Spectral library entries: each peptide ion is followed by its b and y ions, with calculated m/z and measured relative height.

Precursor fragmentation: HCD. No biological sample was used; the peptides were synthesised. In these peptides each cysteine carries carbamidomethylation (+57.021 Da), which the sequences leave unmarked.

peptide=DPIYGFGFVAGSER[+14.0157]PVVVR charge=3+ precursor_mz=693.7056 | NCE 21
213.087; I=50 (b2)
326.171; I=260 (b3)
489.234; I=170 (b4)
506.799; I=30 (y9²⁺)
542.317; I=30 (y10²⁺)
546.256; I=60 (b5)
591.851; I=30 (y11²⁺)
693.896; I=380 (y13²⁺)
750.346; I=20 (b7)
767.430; I=170 (y14²⁺)
795.941; I=980 (y15²⁺)
877.473; I=1000 (y16²⁺)
934.015; I=120 (y17²⁺)

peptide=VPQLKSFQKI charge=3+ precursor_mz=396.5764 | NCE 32
132.102; I=405 (y1)
197.128; I=333 (b2)
260.197; I=1000 (y2)
268.166; I=95 (y4²⁺)
325.187; I=71 (b3)
375.729; I=71 (y6²⁺)
388.255; I=95 (y3)
432.271; I=119 (y7²⁺)
496.300; I=167 (y8²⁺)
535.324; I=167 (y4)
544.827; I=619 (y9²⁺)
622.356; I=548 (y5)
750.451; I=690 (y6)
863.535; I=571 (y7)
991.594; I=119 (y8)

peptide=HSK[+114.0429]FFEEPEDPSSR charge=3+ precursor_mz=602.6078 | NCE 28
175.119; I=20 (y1)
223.622; I=40 (y4²⁺)
225.098; I=30 (b2)
349.183; I=50 (y3)
381.190; I=50 (b5²⁺)
394.183; I=980 (y7²⁺)
445.711; I=100 (b6²⁺)
446.236; I=920 (y4)
458.704; I=10 (y8²⁺)
467.236; I=40 (b3)
510.233; I=170 (b7²⁺)
558.759; I=50 (b8²⁺)
561.263; I=270 (y5)
614.305; I=100 (b4)
623.280; I=20 (b9²⁺)
680.794; I=20 (b10²⁺)
690.305; I=220 (y6)
761.373; I=120 (b5)
787.358; I=1000 (y7)
890.416; I=190 (b6)
916.401; I=120 (y8)
1019.458; I=390 (b7)
1045.443; I=40 (y9)

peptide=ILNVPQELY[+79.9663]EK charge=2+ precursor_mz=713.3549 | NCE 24
227.175; I=100 (b2)
276.155; I=10 (y2)
341.218; I=370 (b3)
440.287; I=200 (b4)
493.715; I=120 (y7²⁺)
519.185; I=30 (y3)
543.249; I=20 (y8²⁺)
600.271; I=50 (y9²⁺)
632.269; I=20 (y4)
656.813; I=60 (y10²⁺)
907.525; I=10 (b8)
986.423; I=1000 (y7)
1085.491; I=90 (y8)
1199.534; I=180 (y9)
1312.618; I=10 (y10)

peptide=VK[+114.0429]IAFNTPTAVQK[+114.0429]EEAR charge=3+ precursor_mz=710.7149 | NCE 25
175.119; I=80 (y1)
246.156; I=170 (y2)
342.214; I=260 (b2)
373.693; I=50 (y5²⁺)
375.199; I=80 (y3)
394.227; I=50 (b6²⁺)
437.723; I=100 (y6²⁺)
444.751; I=120 (b7²⁺)
455.298; I=190 (b3)
487.257; I=190 (y7²⁺)
493.277; I=20 (b8²⁺)
504.241; I=250 (y4)
522.775; I=120 (y8²⁺)
526.335; I=110 (b4)
543.801; I=60 (b9²⁺)
579.319; I=90 (b10²⁺)
621.826; I=1000 (y10²⁺)
628.854; I=50 (b11²⁺)
672.349; I=210 (y11²⁺)
673.403; I=150 (b5)
692.883; I=50 (b12²⁺)
729.371; I=100 (y12²⁺)
746.379; I=420 (y5)
787.446; I=320 (b6)
802.905; I=180 (y13²⁺)
813.952; I=80 (b13²⁺)
838.424; I=350 (y14²⁺)
874.438; I=710 (y6)
878.473; I=30 (b14²⁺)
888.494; I=500 (b7)
894.966; I=620 (y15²⁺)
942.994; I=40 (b15²⁺)
973.506; I=380 (y7)
1044.543; I=240 (y8)
1086.594; I=50 (b9)
1145.591; I=190 (y9)
1157.631; I=160 (b10)
1242.644; I=560 (y10)
1256.700; I=60 (b11)
1343.691; I=30 (y11)
1457.734; I=20 (y12)

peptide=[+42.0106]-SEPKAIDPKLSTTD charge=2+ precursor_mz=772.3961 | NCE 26
130.050; I=30 (b1)
235.092; I=90 (y2)
259.092; I=10 (b2)
336.140; I=30 (y3)
356.145; I=20 (b3)
423.172; I=40 (y4)
484.240; I=20 (b4)
536.256; I=50 (y5)
555.277; I=170 (b5)
561.314; I=70 (b10²⁺)
594.827; I=30 (y11²⁺)
604.830; I=50 (b11²⁺)
643.354; I=510 (y12²⁺)
655.354; I=30 (b12²⁺)
664.351; I=20 (y6)
668.361; I=140 (b6)
705.877; I=20 (b13²⁺)
707.875; I=10 (y13²⁺)
761.404; I=1000 (y7)
783.388; I=860 (b7)
876.431; I=100 (y8)
989.515; I=70 (y9)
1008.536; I=40 (b9)
1060.552; I=100 (y10)
1121.620; I=40 (b10)
1188.647; I=20 (y11)
1208.652; I=20 (b11)
1285.700; I=30 (y12)

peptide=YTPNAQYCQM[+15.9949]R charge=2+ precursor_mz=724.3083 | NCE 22
265.118; I=40 (b2)
547.251; I=10 (b5)
592.253; I=1000 (y9²⁺)
610.244; I=20 (y4)
642.777; I=30 (y10²⁺)
675.310; I=10 (b6)
773.307; I=30 (y5)
901.365; I=30 (y6)
972.403; I=20 (y7)
1183.498; I=70 (y9)

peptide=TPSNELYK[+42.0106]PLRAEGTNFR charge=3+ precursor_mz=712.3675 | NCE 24
199.108; I=180 (b2)
286.140; I=40 (b3)
400.183; I=40 (b4)
475.744; I=40 (y8²⁺)
529.225; I=200 (b5)
580.812; I=480 (y10²⁺)
594.299; I=30 (y5)
642.309; I=90 (b6)
665.865; I=420 (y11²⁺)
747.397; I=1000 (y12²⁺)
803.939; I=810 (y13²⁺)
868.460; I=400 (y14²⁺)
925.481; I=450 (y15²⁺)
968.997; I=940 (y16²⁺)
975.478; I=70 (b8)
1017.524; I=80 (y17²⁺)

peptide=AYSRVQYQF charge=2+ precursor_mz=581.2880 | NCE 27
166.086; I=350 (y1)
235.108; I=200 (b2)
294.145; I=160 (y2)
322.140; I=20 (b3)
353.188; I=120 (b6²⁺)
420.722; I=170 (y6²⁺)
434.719; I=160 (b7²⁺)
457.208; I=70 (y3)
478.241; I=100 (b4)
498.749; I=90 (b8²⁺)
577.309; I=120 (b5)
705.368; I=1000 (b6)
840.436; I=240 (y6)
868.431; I=730 (b7)
927.468; I=340 (y7)
996.490; I=480 (b8)
1090.532; I=20 (y8)